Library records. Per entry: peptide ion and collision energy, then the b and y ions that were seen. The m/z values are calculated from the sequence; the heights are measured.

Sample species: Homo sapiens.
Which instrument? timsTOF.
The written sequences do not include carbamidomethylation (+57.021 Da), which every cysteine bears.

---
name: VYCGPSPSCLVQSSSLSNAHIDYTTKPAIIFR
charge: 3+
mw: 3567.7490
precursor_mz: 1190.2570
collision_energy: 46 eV
m_z: [263.139, 423.170, 480.191, 577.244, 662.867, 664.276, 716.445, 787.938, 848.361, 1111.084, 1175.114, 1220.544, 1224.648, 1437.810, 1545.290]
abundance: [67, 91, 77, 59, 96, 57, 61, 100, 32, 76, 51, 10, 49, 45, 91]
ann: ["b2", "b3", "b4", "b5", "y11++", "b6", "y6", "y13++", "b8", "y20++", "y21++", "b11", "y22++", "y12", "y28++"]

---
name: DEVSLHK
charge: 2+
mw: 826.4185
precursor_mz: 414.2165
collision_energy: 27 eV
m_z: [245.077, 284.172, 397.256, 484.288, 583.356, 712.399]
abundance: [60, 92, 29, 8, 100, 17]
ann: ["b2", "y2", "y3", "y4", "y5", "y6"]

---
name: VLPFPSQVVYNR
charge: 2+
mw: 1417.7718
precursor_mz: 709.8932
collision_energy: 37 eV
m_z: [452.225, 551.294, 650.362, 778.421, 962.505, 1109.574, 1130.625, 1206.627]
abundance: [28, 72, 100, 39, 100, 83, 63, 62]
ann: ["y3", "y4", "y5", "y6", "y8", "y9", "b10", "y10"]

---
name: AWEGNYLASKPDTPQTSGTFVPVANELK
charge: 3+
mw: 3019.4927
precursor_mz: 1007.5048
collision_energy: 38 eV
m_z: [258.124, 387.166, 444.188, 503.282, 558.231, 717.338, 721.294, 770.441, 794.422, 829.894, 834.378, 844.946, 869.509, 880.418, 905.415, 950.986, 992.447, 1002.969, 1015.034, 1016.578, 1058.550, 1076.503, 1094.068, 1126.037, 1174.647, 1232.142, 1259.616, 1382.195]
abundance: [65, 31, 5, 24, 23, 62, 33, 100, 56, 45, 45, 41, 35, 99, 20, 41, 35, 45, 30, 30, 33, 30, 30, 29, 39, 38, 14, 28]
ann: ["b2", "b3", "b4", "y4", "b5", "b13++", "b6", "y7", "y15++", "b15++", "b7", "y16++", "y8", "b16++", "b8", "y18++", "b9", "b19++", "y19++", "y9", "y20++", "b20++", "y21++", "b21++", "y11", "y23++", "b24++", "y26++"]

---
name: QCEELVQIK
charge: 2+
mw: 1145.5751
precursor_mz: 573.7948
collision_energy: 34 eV
m_z: [260.197, 388.255, 487.324, 547.182, 600.408, 729.451, 858.493, 1000.477]
abundance: [68, 70, 100, 90, 43, 58, 60, 24]
ann: ["y2", "y3", "y4", "b4", "y5", "y6", "y7", "b8"]

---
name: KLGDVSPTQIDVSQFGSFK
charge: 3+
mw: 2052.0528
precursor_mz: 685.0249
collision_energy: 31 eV
m_z: [400.701, 513.303, 520.293, 564.290, 585.303, 600.335, 798.436, 800.394, 899.462, 926.494, 1014.489, 1127.573, 1154.605]
abundance: [70, 81, 63, 100, 74, 86, 35, 92, 61, 51, 44, 39, 41]
ann: ["y7++", "b5", "b10++", "y10++", "y5", "b6", "b8", "y7", "y8", "b9", "y9", "y10", "b11"]

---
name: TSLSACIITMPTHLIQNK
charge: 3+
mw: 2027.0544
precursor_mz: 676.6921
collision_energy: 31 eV
m_z: [389.214, 502.298, 541.295, 591.819, 648.361, 707.347, 752.441, 784.918, 820.431, 820.437, 846.439, 863.953, 920.495, 950.542, 1295.714]
abundance: [43, 67, 43, 100, 41, 33, 13, 55, 16, 42, 13, 65, 50, 26, 26]
ann: ["y3", "y4", "y9++", "y10++", "y11++", "b13++", "y6", "y13++", "b15++", "y14++", "b8", "y15++", "y16++", "y8", "y11"]

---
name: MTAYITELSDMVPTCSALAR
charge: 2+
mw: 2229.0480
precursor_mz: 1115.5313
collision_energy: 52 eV
m_z: [467.196, 681.328, 778.388, 810.370, 875.440, 1010.486, 1125.513, 1256.554, 1420.692]
abundance: [14, 27, 73, 31, 100, 45, 19, 9, 44]
ann: ["b4", "b6", "y7", "b7", "y8", "b9", "b10", "b11", "y13"]

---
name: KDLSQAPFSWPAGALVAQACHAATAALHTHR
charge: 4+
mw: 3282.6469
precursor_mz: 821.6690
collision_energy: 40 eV
m_z: [312.178, 357.213, 413.226, 444.235, 444.245, 487.751, 550.284, 580.790, 593.315, 629.317, 643.341, 663.369, 664.835, 673.331, 734.406, 740.394, 772.879, 785.407, 808.397, 857.931, 887.462, 914.473, 949.992, 974.494, 977.528, 978.503, 1014.021, 1048.565, 1062.548, 1160.573, 1189.589, 1456.722]
abundance: [38, 23, 26, 42, 54, 69, 46, 87, 32, 44, 47, 37, 40, 6, 24, 48, 36, 17, 45, 35, 34, 38, 24, 38, 33, 100, 34, 6, 47, 44, 12, 8]
ann: ["y2", "b3", "y3", "b8++", "b4", "b9++", "y4", "b10++", "y11++", "b11++", "b6", "y5", "b12++", "y12++", "y6", "b7", "y14++", "b15++", "y15++", "y16++", "b8", "y17++", "y18++", "b9", "y9", "y19++", "y20++", "y10", "y21++", "b10", "b23++", "b14"]

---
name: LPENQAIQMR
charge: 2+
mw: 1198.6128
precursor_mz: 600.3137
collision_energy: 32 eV
m_z: [306.159, 340.187, 434.218, 454.230, 547.302, 582.288, 618.339, 653.325, 746.398, 766.409, 860.441, 989.483, 1086.536]
abundance: [53, 61, 71, 77, 64, 78, 59, 100, 76, 48, 64, 98, 55]
ann: ["y2", "b3", "y3", "b4", "y4", "b5", "y5", "b6", "y6", "b7", "y7", "y8", "y9"]

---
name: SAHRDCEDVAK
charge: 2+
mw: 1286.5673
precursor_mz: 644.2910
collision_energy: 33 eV
m_z: [296.135, 567.263, 727.294, 971.364, 1070.432]
abundance: [92, 28, 100, 50, 8]
ann: ["b3", "b5", "b6", "b8", "b9"]

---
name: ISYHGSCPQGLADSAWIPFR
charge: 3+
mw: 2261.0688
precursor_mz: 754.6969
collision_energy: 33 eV
m_z: [419.240, 501.246, 515.724, 532.324, 544.235, 600.777, 636.296, 645.299, 718.404, 737.325, 789.441, 805.330, 876.473, 991.500, 1062.537, 1087.463]
abundance: [69, 68, 45, 45, 26, 100, 17, 18, 64, 48, 7, 32, 32, 42, 47, 16]
ann: ["y3", "b4", "b9++", "y4", "b10++", "b11++", "b12++", "b6", "y5", "b14++", "y6", "b7", "y7", "y8", "y9", "b10"]